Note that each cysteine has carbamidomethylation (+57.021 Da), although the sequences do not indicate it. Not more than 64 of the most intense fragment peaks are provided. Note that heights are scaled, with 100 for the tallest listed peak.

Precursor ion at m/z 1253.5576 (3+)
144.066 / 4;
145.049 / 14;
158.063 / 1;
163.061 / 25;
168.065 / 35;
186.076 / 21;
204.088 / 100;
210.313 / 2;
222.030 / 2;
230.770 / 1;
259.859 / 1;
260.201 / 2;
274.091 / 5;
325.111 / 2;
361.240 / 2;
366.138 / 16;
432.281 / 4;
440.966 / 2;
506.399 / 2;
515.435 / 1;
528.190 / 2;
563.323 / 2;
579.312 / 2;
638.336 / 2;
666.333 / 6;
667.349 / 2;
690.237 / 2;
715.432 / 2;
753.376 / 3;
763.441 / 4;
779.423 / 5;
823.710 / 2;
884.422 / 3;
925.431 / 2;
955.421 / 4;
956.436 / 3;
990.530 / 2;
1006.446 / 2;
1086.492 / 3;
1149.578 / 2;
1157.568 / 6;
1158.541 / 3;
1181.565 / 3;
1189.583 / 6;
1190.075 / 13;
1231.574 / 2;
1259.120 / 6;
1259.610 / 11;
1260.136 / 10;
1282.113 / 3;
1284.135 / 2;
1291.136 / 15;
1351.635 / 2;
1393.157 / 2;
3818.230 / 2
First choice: LAGTWHSMAMATNN(+1378.48)ISLM(+15.99)ATLK as its M+2 isotope
Probability correct: 90%
Mods: an N-glycan of composition HexNAc2Hex6 on N14 and oxidation on M18 | Chemical formula: C154H254N30O71S3 | Calculated mass: 3755.6349 Da | Explained intensity: 64% | Protein: Glycodelin (PAEP, P09466) | Location: 33-54 | Taxon: Homo sapiens | Neutral mass: 3757.651 Da (M+2 peak) | Residues whose order the peaks leave open: L1-H6, A9-M10, A11-I15, S16-L17, L21-K22
Fragment ions: 260.20 [y(2)], 361.24 [y(3)], 432.28 [y(4)], 579.31 [y(5)], 779.42 [y(7)], 666.33 [b(6)], 753.38 [b(7)], 884.42 [b(8)], 1086.49 [b(10)], 715.43 [y(7)-CH4SO], 638.34 [y(12)-NH3++], 144.07 [ox HexNAc fragment], 168.07 [ox HexNAc-2H2O], 186.08 [ox HexNAc-H2O], 204.09 [ox HexNAc], 366.14 [ox HexHexNAc], 528.19 [ox Hex2HexNAc], 1189.58 [Y0++], 1291.14 [Y1++], 1190.08 [Y0++ iso1]

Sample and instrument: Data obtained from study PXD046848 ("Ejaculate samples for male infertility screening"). organism=Homo sapiens. Peptides were produced with trypsin as the protease. The mass spectrometer was Q Exactive HF.